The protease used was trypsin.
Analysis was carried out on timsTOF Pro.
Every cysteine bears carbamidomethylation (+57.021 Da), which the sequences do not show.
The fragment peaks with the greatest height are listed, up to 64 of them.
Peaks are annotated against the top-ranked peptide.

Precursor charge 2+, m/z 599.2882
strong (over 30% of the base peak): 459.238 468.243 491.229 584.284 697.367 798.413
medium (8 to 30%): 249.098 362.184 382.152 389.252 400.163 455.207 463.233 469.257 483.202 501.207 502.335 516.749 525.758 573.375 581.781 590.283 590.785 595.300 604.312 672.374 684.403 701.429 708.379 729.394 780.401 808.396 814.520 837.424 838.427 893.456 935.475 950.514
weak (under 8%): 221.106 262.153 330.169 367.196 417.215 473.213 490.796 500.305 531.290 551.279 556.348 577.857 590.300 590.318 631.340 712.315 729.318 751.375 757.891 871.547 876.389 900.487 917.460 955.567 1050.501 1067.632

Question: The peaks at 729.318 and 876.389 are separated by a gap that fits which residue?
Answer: The gap equals 147.071 and corresponds to phenylalanine (F), which has a residue mass of 147.068.

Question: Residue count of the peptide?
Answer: 9 amino acid residues.

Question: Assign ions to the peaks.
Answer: 697.367 [y5+], 584.284 [y4+], 469.257 [y3+], 590.785 [precursor-H2O++ isotope], 590.283 [precursor-H2O++], 525.758 [y8++], 516.749 [y8-H2O++], 501.207 [b4+], 483.202 [b4-H2O+], 729.318 [b6+], 876.389 [b7+], 1050.501 [y8+], 473.213 [a4+]

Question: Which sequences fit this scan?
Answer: FEHSIDFFR [very high]

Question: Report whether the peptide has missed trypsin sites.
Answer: Zero.

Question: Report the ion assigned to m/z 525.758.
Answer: m/z 525.758 represents y8++, namely the last 8 residues (EHSIDFFR), charge 2+.

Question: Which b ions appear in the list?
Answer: b4, b6 and b7.

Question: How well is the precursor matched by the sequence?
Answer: The expected m/z is 599.2880, making the error +0.3 ppm.